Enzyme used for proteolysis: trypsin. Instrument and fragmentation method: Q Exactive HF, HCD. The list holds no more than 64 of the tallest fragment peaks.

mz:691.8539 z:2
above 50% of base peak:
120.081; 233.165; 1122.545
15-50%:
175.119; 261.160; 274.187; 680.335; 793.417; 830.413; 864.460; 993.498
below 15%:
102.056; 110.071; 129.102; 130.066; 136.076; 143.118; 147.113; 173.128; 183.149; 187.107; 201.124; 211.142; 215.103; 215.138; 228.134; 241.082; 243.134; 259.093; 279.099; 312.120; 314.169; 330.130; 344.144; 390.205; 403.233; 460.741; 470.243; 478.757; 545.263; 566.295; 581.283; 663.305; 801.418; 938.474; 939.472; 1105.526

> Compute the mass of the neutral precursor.
By the relation M = (m/z − 1.00728) × 2, M is 1381.693 Da.

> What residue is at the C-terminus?
R (arginine).

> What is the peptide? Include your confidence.
  FLEEAINYEVR (99%)

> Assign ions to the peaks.
102.06 immonium E, 120.08 immonium F, 136.08 immonium Y, 175.12 y1, 215.14 int(LE-CO), 228.13 int(IN), 233.17 a2, 241.08 int(EE-H2O), 243.13 int(LE), 259.09 int(EE), 261.16 b2, 274.19 y2, 312.12 int(EEA-H2O), 314.17 int(EAI), 330.13 int(EEA), 390.21 b3, 403.23 y3, 566.30 y4, 663.31 y5-NH3, 680.34 y5, 793.42 y6, 864.46 y7, 993.50 y8, 1105.53 y9-NH3, 1122.55 y9

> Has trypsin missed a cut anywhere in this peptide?
No site was missed.